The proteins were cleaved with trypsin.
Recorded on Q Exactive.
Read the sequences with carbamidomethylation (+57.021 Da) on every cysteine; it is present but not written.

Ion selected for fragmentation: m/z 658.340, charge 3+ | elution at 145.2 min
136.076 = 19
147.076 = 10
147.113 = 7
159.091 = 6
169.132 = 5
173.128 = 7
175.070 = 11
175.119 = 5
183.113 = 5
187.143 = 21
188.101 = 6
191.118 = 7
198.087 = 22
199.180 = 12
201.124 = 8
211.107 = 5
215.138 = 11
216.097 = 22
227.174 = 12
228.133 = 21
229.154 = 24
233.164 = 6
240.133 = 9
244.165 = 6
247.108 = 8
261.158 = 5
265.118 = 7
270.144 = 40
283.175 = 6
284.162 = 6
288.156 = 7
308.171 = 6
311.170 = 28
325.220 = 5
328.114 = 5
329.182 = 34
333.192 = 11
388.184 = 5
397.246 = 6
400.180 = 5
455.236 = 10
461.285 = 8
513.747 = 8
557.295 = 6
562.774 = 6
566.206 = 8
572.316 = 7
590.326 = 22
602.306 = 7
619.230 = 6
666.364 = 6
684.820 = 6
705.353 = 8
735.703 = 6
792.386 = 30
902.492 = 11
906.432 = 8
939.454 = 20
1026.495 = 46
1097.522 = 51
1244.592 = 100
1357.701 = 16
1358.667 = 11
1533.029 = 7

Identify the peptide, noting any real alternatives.
SSLLNTIFASFSDEKWK [99%]

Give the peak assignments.
| m/z | ion |
|---|---|
| 147.076 | a2 |
| 147.113 | y1 |
| 159.091 | imm. W |
| 173.128 | internal-SL-CO |
| 175.070 | b2 |
| 183.113 | internal-SL-H2O |
| 187.143 | internal-TI-CO |
| 188.101 | internal-NT-CO |
| 198.087 | internal-NT-H2O |
| 199.180 | internal-LL-CO |
| 201.124 | internal-SL |
| 215.138 | internal-TI |
| 216.097 | internal-NT |
| 227.174 | internal-LL |
| 228.133 | internal-LN |
| 233.164 | internal-IF-CO |
| 261.158 | internal-IF |
| 270.144 | b3-H2O |
| 288.156 | b3 |
| 311.170 | internal-LNT-H2O |
| 329.182 | internal-LNT |
| 333.192 | y2 |
| 388.184 | y6-NH3²⁺ |
| 461.285 | y3 |
| 513.747 | y8²⁺ |
| 572.316 | y4-H2O |
| 590.326 | y4 |
| 705.353 | y5 |
| 792.386 | y6 |
| 939.454 | y7 |
| 1026.495 | y8 |
| 1097.522 | y9 |
| 1244.592 | y10 |

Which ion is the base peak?
What appears at m/z 1244.592 is y10, namely the last 10 residues (FASFSDEKWK), charge 1+.

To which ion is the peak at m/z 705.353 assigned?
The peak at m/z 705.353 comes from y5, that is, the last 5 residues (DEKWK), charge 1+.

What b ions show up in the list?
b2 and b3.

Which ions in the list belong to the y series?
y1, y2, y3, y4, y5, y6, y7, y8, y9 and y10.